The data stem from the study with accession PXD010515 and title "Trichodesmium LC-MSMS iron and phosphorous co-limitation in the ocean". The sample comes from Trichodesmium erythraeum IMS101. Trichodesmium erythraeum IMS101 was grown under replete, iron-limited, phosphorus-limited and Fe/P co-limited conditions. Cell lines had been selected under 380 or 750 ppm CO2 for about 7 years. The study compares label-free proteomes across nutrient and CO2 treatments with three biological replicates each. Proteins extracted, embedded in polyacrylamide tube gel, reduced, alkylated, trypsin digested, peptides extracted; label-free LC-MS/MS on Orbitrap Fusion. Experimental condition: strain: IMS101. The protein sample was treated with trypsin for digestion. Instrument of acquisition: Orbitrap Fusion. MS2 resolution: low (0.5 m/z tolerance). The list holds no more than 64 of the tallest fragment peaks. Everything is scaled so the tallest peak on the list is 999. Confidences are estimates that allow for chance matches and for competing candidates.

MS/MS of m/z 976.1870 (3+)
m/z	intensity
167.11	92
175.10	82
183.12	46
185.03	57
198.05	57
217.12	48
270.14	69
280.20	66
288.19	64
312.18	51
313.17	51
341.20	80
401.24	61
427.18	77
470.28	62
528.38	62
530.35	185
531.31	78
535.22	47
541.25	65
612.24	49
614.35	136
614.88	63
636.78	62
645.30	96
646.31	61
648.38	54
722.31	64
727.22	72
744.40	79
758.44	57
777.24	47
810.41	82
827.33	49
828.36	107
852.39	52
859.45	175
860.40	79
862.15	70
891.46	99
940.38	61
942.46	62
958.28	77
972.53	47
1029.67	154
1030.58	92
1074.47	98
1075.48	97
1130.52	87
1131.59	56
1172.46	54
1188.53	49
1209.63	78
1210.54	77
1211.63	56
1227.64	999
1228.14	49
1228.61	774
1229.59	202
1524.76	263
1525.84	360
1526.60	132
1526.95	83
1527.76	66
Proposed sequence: TDNPITDAFVNTLPSIPTGITLDELLR
Posterior probability: 0.99
PTMs: none | Elemental formula: C130H212N32O44 | Monoisotopic mass: 2925.5335 Da | Mass error: +1.9 ppm | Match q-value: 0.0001 | Taxon: Trichodesmium erythraeum | Precursor neutral mass: 2925.539 Da | Residues the ladder does not order: T1-D2, N3-I5, T6-A8, F9-V10, T12-L13, P14-I16
Fragment ions:
ion	m/z
y11	1227.64
y14	1524.76
y4	530.35
y7	859.45
y9	1029.67
y11(2+) or a6	614.35
b8	828.36
b10	1074.47
y5	645.30
y9+i	1030.58
y10	1130.52
b8-H2O or y15-H2O(2+)	810.41
y1	175.10
y7+i	860.40
y4+i	531.31
y11-H2O	1209.63
b9-NH3	958.28
y2-H2O	270.14
b5	541.25
y2	288.19
y3	401.24
y6	758.44
y10+i	1131.59
b3-H2O	313.17
b11	1188.53
b2	217.12
y8	972.53